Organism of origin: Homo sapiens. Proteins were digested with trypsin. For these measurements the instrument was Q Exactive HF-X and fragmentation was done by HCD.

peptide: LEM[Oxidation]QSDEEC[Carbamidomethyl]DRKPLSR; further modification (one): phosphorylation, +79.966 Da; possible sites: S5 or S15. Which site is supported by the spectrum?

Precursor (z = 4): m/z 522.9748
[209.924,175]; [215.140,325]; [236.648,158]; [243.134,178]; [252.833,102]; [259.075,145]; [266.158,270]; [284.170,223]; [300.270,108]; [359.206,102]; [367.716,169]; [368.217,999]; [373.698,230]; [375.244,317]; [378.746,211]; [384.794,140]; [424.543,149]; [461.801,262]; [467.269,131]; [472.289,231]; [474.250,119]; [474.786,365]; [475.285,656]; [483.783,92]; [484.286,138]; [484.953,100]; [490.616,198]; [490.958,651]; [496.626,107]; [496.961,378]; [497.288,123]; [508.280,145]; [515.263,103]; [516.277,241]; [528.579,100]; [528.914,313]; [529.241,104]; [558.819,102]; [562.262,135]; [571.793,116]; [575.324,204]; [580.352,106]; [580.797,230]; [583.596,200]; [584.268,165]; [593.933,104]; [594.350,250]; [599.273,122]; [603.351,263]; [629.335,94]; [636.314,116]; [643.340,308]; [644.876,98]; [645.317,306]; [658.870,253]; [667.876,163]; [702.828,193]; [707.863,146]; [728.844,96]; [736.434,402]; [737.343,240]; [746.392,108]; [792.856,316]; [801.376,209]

Placement on S5 fits y4+ at 472.289, y8++ at 516.277 and y10++ at 645.317; placement on S15 does not. Site = S5; peptide = LEM[Oxidation]QS[Phospho]DEEC[Carbamidomethyl]DRKPLSR.

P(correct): 99%
Assignments: 215.140: a2+, 645.317: y10++, 516.277: y8++, 737.343: y12-H3PO4++, 472.289: y4+, 580.797: y9++, 378.746: y6++, 801.376: y13-H3PO4++, 702.828: y11++, 243.134: b2+, 236.648: y4++, 497.288: int. DRKP, 636.314: y10-H2O++, 571.793: y9-H2O++, 252.833: y6+++